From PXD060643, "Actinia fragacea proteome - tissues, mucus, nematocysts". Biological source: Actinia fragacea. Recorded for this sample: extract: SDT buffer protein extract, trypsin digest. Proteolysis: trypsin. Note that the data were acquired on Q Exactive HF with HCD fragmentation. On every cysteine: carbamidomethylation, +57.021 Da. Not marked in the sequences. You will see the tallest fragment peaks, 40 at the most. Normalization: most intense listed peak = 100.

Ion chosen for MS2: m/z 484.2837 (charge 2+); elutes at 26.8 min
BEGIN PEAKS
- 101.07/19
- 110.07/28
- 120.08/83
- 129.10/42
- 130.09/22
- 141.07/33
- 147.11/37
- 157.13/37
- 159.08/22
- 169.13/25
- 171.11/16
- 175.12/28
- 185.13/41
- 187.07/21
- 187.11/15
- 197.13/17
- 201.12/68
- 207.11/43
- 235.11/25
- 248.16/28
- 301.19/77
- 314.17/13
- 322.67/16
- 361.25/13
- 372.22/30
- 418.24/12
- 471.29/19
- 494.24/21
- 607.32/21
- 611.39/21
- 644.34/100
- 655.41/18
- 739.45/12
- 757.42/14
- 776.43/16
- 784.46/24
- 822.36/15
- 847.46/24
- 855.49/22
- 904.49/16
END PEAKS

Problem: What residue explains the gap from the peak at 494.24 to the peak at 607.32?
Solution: Observed difference: 113.08. Matching residue: leucine or isoleucine (L/I). Residue mass: 113.08.

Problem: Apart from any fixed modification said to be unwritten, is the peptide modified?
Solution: None.

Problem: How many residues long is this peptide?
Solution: Residue count: 8.

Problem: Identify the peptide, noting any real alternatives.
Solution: DLQHIITK [confident, 99%]

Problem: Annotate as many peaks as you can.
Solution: 147.11 y1, 248.16 y2, 361.25 y3, 611.39 y5, 739.45 y6, 494.24 b4, 607.32 b5, 129.10 y1-18, 130.09 y1-17, 201.12 a2, 101.07 imm(Q), 110.07 imm(H)

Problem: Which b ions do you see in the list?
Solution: b4 and b5.

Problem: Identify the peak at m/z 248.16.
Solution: You are looking at y2 at m/z 248.16, which corresponds to the last 2 residues (TK), charge 1+.

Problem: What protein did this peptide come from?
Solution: PC3-like endoprotease variant B (LOC116304938, A0A6P8ITN1, Actinia tenebrosa), residues 421 to 428.

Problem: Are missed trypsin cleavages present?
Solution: Zero.